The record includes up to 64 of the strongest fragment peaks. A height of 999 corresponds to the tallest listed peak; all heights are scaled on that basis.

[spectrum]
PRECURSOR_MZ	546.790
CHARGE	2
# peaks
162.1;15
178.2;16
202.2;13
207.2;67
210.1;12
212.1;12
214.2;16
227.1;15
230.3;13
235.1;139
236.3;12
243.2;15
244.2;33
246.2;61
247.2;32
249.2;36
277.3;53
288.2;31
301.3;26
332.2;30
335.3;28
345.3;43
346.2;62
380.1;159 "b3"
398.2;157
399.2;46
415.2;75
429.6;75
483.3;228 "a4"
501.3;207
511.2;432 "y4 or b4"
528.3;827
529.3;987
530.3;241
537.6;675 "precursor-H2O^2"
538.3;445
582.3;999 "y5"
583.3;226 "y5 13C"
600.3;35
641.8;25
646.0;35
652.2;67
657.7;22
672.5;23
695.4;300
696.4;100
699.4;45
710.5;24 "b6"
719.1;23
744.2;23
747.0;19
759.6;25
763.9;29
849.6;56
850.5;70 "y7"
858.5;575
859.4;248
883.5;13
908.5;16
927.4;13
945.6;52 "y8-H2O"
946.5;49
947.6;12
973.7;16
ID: EIHMAKAHR
Probability: 50%

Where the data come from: Digest: trypsin. Recorded on LTQ Orbitrap Velos. Fragment tolerance: 0.5 m/z.